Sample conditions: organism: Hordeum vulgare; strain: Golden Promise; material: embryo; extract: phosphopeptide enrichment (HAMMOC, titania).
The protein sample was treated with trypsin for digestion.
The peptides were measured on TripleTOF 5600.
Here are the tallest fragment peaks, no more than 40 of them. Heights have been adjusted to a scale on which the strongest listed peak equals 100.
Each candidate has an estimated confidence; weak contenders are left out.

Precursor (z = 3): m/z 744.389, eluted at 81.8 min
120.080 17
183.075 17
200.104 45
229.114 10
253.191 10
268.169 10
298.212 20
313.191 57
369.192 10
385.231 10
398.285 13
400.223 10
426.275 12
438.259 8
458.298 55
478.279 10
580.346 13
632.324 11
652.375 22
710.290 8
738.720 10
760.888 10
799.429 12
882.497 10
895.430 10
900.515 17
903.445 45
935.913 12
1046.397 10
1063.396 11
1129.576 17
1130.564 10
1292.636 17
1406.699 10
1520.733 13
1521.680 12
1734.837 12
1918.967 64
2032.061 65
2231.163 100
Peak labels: 120.080 -> immonium F | 183.075 -> b2-NH3 | 200.104 -> b2 | 298.212 -> internal LLA | 313.191 -> b3 | 400.223 -> y7 2+ | 426.275 -> b4 | 458.298 -> y4 | 580.346 -> b6-H2O | 652.375 -> y6 | 738.720 -> p-NH3 3+ | 882.497 -> y8-H2O | 903.445 -> y16 2+ | 1129.576 -> y10 | 1292.636 -> y11 | 1520.733 -> y13 | 1734.837 -> y15 | 1918.967 -> y17 | 2032.061 -> y18 | 2231.163 -> p
Matches:
1) AQLLATLNNYNDTFGHPITK, 0.99
Elemental formula: C100H155N27O31
Share of listed intensity explained: 74%
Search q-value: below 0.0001
Neutral mass: 2230.145 Da
Order not fixed by the main ion series: A1-Q2, T6-L7, N11-T13, G15-H16, P17-K20